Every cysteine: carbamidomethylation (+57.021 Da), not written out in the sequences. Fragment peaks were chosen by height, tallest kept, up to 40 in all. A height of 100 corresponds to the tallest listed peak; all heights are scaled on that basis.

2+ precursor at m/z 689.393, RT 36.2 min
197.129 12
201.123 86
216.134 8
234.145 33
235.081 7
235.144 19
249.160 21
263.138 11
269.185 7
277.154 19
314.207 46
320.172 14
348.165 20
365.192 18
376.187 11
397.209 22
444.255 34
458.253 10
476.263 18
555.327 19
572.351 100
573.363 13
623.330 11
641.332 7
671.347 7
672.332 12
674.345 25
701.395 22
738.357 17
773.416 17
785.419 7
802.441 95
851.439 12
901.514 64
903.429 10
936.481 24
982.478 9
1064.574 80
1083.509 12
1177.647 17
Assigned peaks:
y5 572.35
y6 +E 701.40
y7 +T 802.44
y8 +V 901.51
y9 +Y 1064.57
y10 +I 1177.65
b2 +SL 201.12
b3 +I 314.21
y5-NH3 555.33
y7-NH3 785.42
internal YV-CO 235.14
internal IY-CO 249.16
internal YV 263.14
internal IY 277.15
First choice: SLIYVTEPATRK
Probability: 99%
Elemental formula: C62H104N16O19
Protein: ABC transporter (LMXM_25_0530, E9AXD0)
Protein positions: 47-58
Observed mass: 1376.771 Da
Stretches of unproven order: S1-L2, P8-K12

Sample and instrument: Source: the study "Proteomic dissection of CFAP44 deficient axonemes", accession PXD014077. Sample species: Leishmania mexicana MHOM/GT/2001/U1103. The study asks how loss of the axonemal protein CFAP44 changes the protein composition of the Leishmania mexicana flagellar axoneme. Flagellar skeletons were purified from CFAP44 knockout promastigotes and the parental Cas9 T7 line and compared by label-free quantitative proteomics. Experimental condition: strain: MHOM/GT/2001/U1103 Cas9 T7; material: flagellar skeletons (axonemes) of promastigotes; genotype: parental (Cas9 T7); extract: detergent- and salt-insoluble flagellar skeleton fraction. Enzymatic digestion was performed using trypsin. Precursors were fragmented using HCD; instrument: Q Exactive.